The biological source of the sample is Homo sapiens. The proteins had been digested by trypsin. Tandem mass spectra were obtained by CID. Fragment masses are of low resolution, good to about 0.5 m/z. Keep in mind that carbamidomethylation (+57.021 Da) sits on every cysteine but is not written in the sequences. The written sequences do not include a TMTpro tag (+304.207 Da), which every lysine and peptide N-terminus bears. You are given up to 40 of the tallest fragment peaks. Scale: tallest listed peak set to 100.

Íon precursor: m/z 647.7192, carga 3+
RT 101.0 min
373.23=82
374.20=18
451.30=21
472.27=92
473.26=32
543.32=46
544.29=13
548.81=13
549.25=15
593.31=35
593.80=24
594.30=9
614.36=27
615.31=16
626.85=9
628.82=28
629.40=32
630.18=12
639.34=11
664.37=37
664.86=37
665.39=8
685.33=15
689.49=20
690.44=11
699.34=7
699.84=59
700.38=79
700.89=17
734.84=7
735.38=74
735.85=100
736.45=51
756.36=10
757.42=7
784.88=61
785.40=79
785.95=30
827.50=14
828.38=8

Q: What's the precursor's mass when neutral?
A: 1940.136 Da, from (m/z − 1.00728) × 3.

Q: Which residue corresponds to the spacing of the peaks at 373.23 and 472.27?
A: A residue mass of 99.07, that of valine (V), matches the observed gap of 99.04.

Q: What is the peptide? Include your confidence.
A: {"ASLLPQSLAAAAAVPTR": "confident, 99%"}

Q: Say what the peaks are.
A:
373.23 → y3
374.20 → y3 isotope
472.27 → y4
473.26 → y4 isotope
543.32 → y5
544.29 → y5 isotope
548.81 → b8-H2O++
593.31 → b9++
614.36 → y6
626.85 → y13++
628.82 → b10++
664.86 → b11++
685.33 → y7
689.49 → b4
690.44 → b4 isotope
700.38 → b12++
735.85 → b13++
756.36 → y8
785.40 → b14++
827.50 → y9
828.38 → y9 isotope

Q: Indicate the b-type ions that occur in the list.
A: b4, b9, b10, b11, b12, b13 and b14.

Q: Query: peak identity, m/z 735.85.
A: At m/z 735.85: b13++, corresponding to the first 13 residues (ASLLPQSLAAAAA), charge 2+.